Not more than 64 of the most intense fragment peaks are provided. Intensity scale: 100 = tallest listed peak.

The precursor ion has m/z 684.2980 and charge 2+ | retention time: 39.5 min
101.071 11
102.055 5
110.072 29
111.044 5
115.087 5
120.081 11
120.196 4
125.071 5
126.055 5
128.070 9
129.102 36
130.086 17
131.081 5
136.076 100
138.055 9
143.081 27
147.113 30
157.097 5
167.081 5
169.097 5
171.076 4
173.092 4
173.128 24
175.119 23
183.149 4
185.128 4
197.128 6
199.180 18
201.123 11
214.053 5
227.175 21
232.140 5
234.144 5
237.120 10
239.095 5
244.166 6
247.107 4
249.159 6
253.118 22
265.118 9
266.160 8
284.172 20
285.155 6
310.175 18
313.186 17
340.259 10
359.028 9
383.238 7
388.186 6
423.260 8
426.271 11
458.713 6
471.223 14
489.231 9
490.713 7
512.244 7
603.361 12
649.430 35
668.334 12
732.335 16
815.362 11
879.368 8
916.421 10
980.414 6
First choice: (-17.03)-QLYTM(+15.99)SM(+15.99)DVHK
Confidence: strong, 90%
Modified residues: cyclisation to pyroglutamate on the N-terminus, oxidation on M5 and oxidation on M7
Formula: C58H90N14O20S2
Calculated mass: 1366.5897 Da
Intensity explained: 45%
Backbone bonds with an ion: 6 of 10
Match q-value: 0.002
Source protein: RNA cytidine acetyltransferase (l(1)G0020, Q9W3C1)
Measured neutral mass: 1366.581 Da
Residues whose order the peaks leave open: Q1-Y3, S6-D8
Annotated peaks:
101.071 11 immonium Q
102.055 5 none
110.072 29 immonium H
111.044 5 none
115.087 5 none
120.081 11 none
120.196 4 none
125.071 5 none
126.055 5 none
128.070 9 none
129.102 36 y1-H2O
130.086 17 y1-NH3
131.081 5 none
136.076 100 immonium Y
138.055 9 none
143.081 27 none
147.113 30 y1
157.097 5 none
167.081 5 none
169.097 5 none
171.076 4 none
173.092 4 none
173.128 24 none
175.119 23 none
183.149 4 none
185.128 4 none
197.128 6 a2
199.180 18 none
201.123 11 none
214.053 5 none
227.175 21 none
232.140 5 none
234.144 5 none
237.120 10 none
239.095 5 none
244.166 6 none
247.107 4 none
249.159 6 none
253.118 22 none
265.118 9 none
266.160 8 y2-H2O
284.172 20 y2
285.155 6 none
310.175 18 none
313.186 17 none
340.259 10 none
359.028 9 none
383.238 7 y3
388.186 6 b3
423.260 8 none
426.271 11 none
458.713 6 y8-CH4SO^2+
471.223 14 b4-H2O
489.231 9 b4
490.713 7 y8^2+
512.244 7 none
603.361 12 none
649.430 35 none
668.334 12 y6-CH4SO
732.335 16 y6
815.362 11 none
879.368 8 y7
916.421 10 y8-CH4SO
980.414 6 y8

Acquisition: The sample was sourced from Drosophila melanogaster. The digesting enzyme was trypsin. Fragmentation by HCD; spectra measured on Q Exactive.